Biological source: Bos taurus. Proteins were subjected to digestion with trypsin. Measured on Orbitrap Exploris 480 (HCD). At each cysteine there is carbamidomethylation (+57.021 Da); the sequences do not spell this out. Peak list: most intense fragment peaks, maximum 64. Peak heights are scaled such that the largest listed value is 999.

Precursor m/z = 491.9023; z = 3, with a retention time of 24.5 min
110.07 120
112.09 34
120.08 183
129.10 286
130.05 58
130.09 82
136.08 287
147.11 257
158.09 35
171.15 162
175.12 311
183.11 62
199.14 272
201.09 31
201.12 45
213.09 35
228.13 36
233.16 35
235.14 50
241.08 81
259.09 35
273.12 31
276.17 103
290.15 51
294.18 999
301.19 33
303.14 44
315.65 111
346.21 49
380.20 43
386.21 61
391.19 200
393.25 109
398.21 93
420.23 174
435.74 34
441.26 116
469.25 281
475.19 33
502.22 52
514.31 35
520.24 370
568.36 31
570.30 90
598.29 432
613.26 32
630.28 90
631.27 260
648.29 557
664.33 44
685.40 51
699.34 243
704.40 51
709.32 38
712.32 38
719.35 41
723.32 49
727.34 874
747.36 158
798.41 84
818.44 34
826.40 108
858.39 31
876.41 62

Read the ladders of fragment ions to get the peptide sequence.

With m/z 491.9023 and charge 3+, the precursor has a neutral mass of 1472.685 Da.

Stepping through the y ions from the C-terminus, beginning from water plus a proton (19.018):
y1 175.12: +156.10 = R
y2 290.15: +115.03 = D
y3 391.19: +101.04 = T
y4 520.24: +129.05 = E
y5 648.29: +128.05 = Q
y6 747.36: +99.07 = V
y7 876.41: +129.05 = E
Gap from the last y ion to MH+: 597.28 = residues not identified by this step

The b series is read from the N-terminus and starts from a proton (1.007):
b(n) 398.21: +397.20 = residues not identified by this step
b(n) 469.25: +71.04 = A
b(n) 598.29: +129.04 = E
b(n) 727.34: +129.05 = E
b(n) 826.40: +99.06 = V

That gives <397.20>AEEVQETDR; these steps do not settle the rest.

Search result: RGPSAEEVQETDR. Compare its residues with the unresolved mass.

397.20: RGPS, 397.207 by calculation
The whole peptide comes to 1472.686 Da, against 1472.685 measured.

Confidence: very high, 99%
Interpreted peaks: 112.09 -> Imm-R-17; 158.09 -> y1-17; 175.12 -> y1; 201.09 -> int(AE); 228.13 -> int(VQ); 241.08 -> int(EE-18); 259.09 -> int(EE); 273.12 -> y2-17; 290.15 -> y2; 315.65 -> y5-18(2+); 380.20 -> b4-18; 391.19 -> y3; 398.21 -> b4; 441.26 -> a5; 469.25 -> b5; 502.22 -> y4-18; 520.24 -> y4; 570.30 -> a6; 598.29 -> b6; 630.28 -> y5-18; 631.27 -> y5-17; 648.29 -> y5; 699.34 -> a7; 709.32 -> b7-18; 727.34 -> b7; 747.36 -> y6; 798.41 -> a8; 826.40 -> b8; 858.39 -> y7-18; 876.41 -> y7